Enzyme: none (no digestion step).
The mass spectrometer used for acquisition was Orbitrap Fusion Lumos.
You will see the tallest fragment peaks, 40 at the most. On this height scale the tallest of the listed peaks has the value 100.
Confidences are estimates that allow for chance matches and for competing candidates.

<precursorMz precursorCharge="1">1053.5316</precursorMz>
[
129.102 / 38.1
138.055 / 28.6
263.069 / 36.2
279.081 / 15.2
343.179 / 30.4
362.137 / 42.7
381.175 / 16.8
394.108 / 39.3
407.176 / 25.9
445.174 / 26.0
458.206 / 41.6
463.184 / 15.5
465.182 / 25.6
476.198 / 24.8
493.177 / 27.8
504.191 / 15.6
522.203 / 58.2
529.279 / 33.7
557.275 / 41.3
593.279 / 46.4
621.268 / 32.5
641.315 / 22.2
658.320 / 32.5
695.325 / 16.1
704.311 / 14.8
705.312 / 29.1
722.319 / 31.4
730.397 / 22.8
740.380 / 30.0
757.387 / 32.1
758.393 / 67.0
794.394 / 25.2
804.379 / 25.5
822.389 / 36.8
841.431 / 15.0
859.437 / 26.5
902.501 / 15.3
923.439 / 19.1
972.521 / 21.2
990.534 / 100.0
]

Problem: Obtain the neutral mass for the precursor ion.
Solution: First m/z − 1.00728, then × 1: 1052.524 Da.

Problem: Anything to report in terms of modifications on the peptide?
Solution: The answer is yes: oxidation on M3.

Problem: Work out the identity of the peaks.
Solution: y7 at 794.394; b3 at 407.176; b4 at 522.203; b5 at 621.268; b6 at 722.319; y7-CH4SO at 730.397; b3-CH4SO at 343.179; b4-CH4SO at 458.206; b4-H2O at 504.191; b5-CH4SO at 557.275; b6-CH4SO at 658.320; b6-H2O at 704.311; b7-CH4SO at 757.387; a5 at 593.279

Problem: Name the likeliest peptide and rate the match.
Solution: {"KMM(+15.99)DVTVTI": 0.90, "KM(+15.99)MDVTVTI": 0.05}
The fragments leave the site open.

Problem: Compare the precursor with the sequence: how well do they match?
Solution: Computed m/z 1053.5319, giving -0.3 ppm error.